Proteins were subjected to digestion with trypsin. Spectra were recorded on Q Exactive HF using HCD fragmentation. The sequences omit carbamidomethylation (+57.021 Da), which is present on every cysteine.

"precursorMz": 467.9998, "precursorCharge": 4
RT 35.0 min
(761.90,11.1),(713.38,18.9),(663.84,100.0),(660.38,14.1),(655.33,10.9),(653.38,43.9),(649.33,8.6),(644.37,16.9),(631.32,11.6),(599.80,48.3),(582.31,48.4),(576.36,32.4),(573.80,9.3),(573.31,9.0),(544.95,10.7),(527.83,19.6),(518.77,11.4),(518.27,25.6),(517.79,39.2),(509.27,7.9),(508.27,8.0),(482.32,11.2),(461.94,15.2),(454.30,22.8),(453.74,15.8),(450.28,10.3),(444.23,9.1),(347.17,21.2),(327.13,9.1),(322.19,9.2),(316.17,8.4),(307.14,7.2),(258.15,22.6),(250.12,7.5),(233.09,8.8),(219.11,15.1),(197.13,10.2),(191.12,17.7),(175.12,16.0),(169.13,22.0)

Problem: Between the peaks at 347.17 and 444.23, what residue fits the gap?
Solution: The residue matching the gap of 97.06 is proline (P), residue mass 97.05.

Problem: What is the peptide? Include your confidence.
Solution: FAQPVYEAIRDEFRK
Match probability: 99%

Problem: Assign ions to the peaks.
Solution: internal-PV-CO 169.13; a2+ 191.12; internal-PV 197.13; b2+ 219.11; b3+ 347.17; b4+ 444.23; y3+ 450.28; y12+++ 508.27; y8++ 517.79; y9-H2O++ 573.31; y9-NH3++ 573.80; y9++ 582.31; y10-NH3++ 655.33; y10++ 663.84; y11++ 713.38; y12++ 761.90

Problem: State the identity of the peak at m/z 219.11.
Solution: What appears at m/z 219.11 is b2+, namely the first 2 residues (FA), charge 1+.